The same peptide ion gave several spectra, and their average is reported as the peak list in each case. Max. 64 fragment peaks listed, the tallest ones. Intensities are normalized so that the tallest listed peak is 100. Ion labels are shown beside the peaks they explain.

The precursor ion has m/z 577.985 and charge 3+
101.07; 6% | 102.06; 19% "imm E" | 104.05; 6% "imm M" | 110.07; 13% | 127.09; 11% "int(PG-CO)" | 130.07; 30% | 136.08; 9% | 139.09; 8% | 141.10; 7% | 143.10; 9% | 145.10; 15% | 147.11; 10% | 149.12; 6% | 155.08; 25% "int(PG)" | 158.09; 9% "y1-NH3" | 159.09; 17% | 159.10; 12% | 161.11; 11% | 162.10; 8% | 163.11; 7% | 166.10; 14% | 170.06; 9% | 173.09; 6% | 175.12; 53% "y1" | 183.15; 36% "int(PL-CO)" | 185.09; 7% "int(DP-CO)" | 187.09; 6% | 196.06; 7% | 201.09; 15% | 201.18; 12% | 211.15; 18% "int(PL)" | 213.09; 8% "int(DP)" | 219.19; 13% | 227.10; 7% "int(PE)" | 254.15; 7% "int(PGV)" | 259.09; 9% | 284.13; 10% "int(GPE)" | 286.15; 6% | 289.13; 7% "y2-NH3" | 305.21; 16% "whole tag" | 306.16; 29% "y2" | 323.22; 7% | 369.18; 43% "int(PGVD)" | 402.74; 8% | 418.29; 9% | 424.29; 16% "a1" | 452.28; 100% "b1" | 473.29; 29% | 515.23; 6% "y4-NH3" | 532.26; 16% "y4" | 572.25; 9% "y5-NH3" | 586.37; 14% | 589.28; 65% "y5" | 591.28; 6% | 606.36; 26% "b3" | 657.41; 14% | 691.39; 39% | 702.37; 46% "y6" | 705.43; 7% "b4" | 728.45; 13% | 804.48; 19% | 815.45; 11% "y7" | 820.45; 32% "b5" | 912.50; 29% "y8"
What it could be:
1. [iTRAQ8plex]-FPGVDPLLGPEMR [0.99]
Modifications: an iTRAQ 8-plex tag on the N-terminus | Intensity explained: 61% | Bonds covered: 10 of 12 | Protein match: Carbamoyl phosphate synthase large chain (carB, P00968) | Position in protein: 900-912 | Order not fixed by the main ion series: P2-G3, P10-E11

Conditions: The sample analysed here came from Escherichia coli. The fragmentation method was HCD.